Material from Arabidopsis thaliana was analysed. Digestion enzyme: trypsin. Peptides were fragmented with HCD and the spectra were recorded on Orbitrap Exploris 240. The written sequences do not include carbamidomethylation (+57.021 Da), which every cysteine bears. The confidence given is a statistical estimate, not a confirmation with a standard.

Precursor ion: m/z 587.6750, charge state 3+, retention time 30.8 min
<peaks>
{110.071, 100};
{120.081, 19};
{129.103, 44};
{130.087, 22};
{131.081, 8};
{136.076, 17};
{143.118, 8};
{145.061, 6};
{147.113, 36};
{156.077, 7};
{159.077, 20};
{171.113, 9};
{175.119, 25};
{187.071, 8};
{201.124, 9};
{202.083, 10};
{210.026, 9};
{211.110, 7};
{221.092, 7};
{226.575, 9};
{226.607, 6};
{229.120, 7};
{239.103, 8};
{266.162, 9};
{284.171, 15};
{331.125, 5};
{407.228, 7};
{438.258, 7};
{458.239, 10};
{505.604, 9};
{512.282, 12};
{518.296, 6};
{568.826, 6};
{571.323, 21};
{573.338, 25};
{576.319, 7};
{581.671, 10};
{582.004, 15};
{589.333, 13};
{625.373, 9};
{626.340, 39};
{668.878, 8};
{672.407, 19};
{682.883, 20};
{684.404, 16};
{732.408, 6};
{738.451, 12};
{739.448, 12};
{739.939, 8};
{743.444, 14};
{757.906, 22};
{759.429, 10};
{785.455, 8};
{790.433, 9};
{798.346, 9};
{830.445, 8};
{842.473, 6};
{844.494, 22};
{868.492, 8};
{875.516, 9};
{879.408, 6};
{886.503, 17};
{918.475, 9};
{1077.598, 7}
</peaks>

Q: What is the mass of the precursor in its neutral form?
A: 1760.003 Da; that is (m/z − 1.00728) times 3.

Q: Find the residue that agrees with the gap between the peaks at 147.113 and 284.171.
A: With a residue mass of 137.059, histidine (H) matches the gap of 137.058.

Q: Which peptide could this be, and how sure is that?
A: RATEIITTHIDILHK
Estimated probability: 0.99

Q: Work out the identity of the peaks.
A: 147.113 is y1 | 284.171 is y2 | 625.373 is y5 | 738.451 is y6 | 875.516 is y7 | 438.258 is y7 2+ | 1077.598 is y9 | 458.239 is b4 | 571.323 is b5 | 684.404 is b6 | 785.455 is b7 | 886.503 is b8 | 512.282 is b9 2+ | 568.826 is b10 2+ | 626.340 is b11 2+ | 682.883 is b12 2+ | 129.103 is y1-H2O | 130.087 is y1-NH3 | 266.162 is y2-H2O | 868.492 is b8-H2O | 581.671 is precursor-H2O 3+ | 582.004 is precursor-NH3 3+ | 201.124 is internal ID-CO | 229.120 is internal ID | 110.071 is imm(H)

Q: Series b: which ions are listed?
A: b4, b5, b6, b7, b8, b9, b10, b11 and b12.

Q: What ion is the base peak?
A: What appears at m/z 110.071 is imm(H), namely the immonium ion of histidine.